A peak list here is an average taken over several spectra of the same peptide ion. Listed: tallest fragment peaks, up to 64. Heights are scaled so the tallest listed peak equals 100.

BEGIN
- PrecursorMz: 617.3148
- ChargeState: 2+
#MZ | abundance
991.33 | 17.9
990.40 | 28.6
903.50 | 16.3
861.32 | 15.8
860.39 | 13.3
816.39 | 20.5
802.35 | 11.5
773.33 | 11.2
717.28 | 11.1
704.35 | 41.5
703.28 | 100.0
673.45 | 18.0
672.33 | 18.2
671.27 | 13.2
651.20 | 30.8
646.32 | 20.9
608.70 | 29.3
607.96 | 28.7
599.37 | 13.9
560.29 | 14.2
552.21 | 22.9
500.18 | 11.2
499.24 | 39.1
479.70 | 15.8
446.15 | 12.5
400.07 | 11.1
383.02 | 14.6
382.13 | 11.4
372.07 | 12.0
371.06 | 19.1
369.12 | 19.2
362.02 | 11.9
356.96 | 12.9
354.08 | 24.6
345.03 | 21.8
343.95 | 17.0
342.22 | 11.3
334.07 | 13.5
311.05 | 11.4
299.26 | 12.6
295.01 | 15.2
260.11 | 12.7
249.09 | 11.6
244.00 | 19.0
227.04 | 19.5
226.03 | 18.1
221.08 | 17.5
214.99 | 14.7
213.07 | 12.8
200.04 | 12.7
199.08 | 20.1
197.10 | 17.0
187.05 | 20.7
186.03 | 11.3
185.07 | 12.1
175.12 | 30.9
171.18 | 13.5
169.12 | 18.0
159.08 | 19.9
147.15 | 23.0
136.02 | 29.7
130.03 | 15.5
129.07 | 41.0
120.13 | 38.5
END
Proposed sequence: QDSSIGFGAPVR 99%
Mods: none
Molecular formula: C53H84N16O18
Order taken from the database: Q1-D2, G8-A9, P10-V11
Interpreted peaks: y7 (703.28); y7 13C (704.35); y5 (499.24); Imm-F (120.13); y1 (175.12); y10 (990.40); y6 (646.32); y8 (816.39); b2-NH3 (227.04); y3 (371.06); b2 (244.00); b2-H2O (226.03); y10 13C (991.33); y9 (903.50); y5 13C (500.18); b7-H2O (717.28); b4-H2O (400.07)

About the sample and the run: The sample material stems from Zea mays. The method of fragmentation was HCD. Expect fragment mass errors of up to 0.5 m/z.